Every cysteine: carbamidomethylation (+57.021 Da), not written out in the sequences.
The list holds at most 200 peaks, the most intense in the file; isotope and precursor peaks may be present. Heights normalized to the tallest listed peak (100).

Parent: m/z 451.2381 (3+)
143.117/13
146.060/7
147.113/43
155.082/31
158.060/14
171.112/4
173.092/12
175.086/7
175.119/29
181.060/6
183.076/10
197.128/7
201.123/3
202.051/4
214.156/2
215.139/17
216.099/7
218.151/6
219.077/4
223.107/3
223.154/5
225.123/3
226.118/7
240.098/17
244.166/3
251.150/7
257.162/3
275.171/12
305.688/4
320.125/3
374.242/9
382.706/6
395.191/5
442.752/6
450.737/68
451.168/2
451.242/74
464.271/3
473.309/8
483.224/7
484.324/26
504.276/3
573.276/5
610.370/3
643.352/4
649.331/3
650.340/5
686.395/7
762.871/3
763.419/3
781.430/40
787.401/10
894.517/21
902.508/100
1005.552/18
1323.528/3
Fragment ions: 147.113 = y1 +K | 218.151 = y2 +A | 275.171 = y3 +G | 374.242 = y4 +V | 473.309 = y5 +V | 610.370 = y6 +H | 305.688 = y6^2 | 781.430 = y8 +GN | 894.517 = y9 +L | 201.123 = y2-NH3 | 257.162 = y3-H2O | 382.706 = y8-NH3^2 | 1005.552 = y10-NH3 | 183.076 = b2-H2O | 173.092 = a2
Proposed peptides:
- EAEQLGNHVVGAK	0.99
Modified residues: none
Formula: C57H94N18O20
Theoretical neutral mass: 1350.6892 Da
Mass error: +2.4 ppm
Intensity explained: 27%
Protein's organism: Caenorhabditis elegans
Precursor neutral mass: 1350.692 Da

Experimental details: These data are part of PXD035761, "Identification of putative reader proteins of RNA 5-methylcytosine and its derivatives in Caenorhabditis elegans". Sample source (organism): Caenorhabditis elegans. RNA pulldown study to find proteins that read 5-methylcytosine (m5C) and its oxidised derivatives (hm5C, hm5Cm, f5C) in C. elegans. Biotinylated RNA baits carrying modified cytosines in single-strand, double-strand and loop contexts were incubated with whole-worm lysates from gravid adults, with beads-only and unmodified-C baits as controls, in biological triplicate. Whole-worm lysate pulldown with biotinylated modified RNA baits; TCEP reduction, iodoacetamide alkylation, Lys-C/trypsin digestion, C18 desalting; nano RP-LC (50 cm EASY-Spray C18, 4 h gradient) on Q Exactive, DDA top-15 HCD; MaxQuant, iBAQ. Experimental condition: material: whole worm lysate, RNA bait pulldown; time: gravid adult; medium: NGM plates with E. coli HB101. Peptides were produced with trypsin as the protease. The mass spectrometer was Q Exactive. Fragments with a clear isotope pattern were recalculated as singly charged ions.